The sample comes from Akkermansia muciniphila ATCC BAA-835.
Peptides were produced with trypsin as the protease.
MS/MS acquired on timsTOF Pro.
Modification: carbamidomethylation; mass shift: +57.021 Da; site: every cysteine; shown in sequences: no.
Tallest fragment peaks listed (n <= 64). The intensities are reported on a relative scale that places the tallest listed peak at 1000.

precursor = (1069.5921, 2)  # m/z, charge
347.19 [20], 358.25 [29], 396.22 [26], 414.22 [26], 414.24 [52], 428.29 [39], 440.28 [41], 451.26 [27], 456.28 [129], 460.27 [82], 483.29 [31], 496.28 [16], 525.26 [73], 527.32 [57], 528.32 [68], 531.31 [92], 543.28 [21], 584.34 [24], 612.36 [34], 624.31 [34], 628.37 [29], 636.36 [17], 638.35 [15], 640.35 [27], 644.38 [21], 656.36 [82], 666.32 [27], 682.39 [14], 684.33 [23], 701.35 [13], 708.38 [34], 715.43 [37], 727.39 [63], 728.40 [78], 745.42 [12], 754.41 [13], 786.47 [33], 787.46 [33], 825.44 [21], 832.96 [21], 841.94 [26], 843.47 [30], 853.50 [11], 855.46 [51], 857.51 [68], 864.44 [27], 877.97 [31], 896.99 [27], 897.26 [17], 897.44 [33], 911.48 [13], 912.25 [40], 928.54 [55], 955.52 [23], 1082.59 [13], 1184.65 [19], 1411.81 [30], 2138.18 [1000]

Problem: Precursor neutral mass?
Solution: 2137.170 Da, found by subtracting 1.00728 from the m/z and multiplying the difference by 2.

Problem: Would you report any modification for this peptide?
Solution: Modifications to report: none.

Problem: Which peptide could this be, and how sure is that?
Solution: LSALAAEAQVQQAAAALALAEK
Match confidence: near certain

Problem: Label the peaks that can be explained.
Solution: 347.19 (y3+ +AEK) | 460.27 (y4+ +L) | 531.31 (y5+ +A) | 715.43 (y7+ +AL) | 786.47 (y8+ +A) | 857.51 (y9+ +A) | 928.54 (y10+ +A) | 1184.65 (y12+ +QQ) | 1411.81 (y14+ +QV) | 841.94 (y17++ +AEA) | 456.28 (b5+) | 527.32 (b6+ +A) | 656.36 (b7+ +E) | 727.39 (b8+ +A) | 855.46 (b9+ +Q) | 1082.59 (b11+ +VQ) | 832.96 (y17-H2O++) | 638.35 (b7-H2O+) | 2138.18 (prec+)

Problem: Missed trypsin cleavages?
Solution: No missed cleavages.

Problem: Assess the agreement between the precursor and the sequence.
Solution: The expected m/z is 1069.5944, making the error -2.2 ppm.

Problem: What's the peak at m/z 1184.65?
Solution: The ion observed at m/z 1184.65 is y12+. It represents the last 12 residues (QQAAAALALAEK), charge 1+.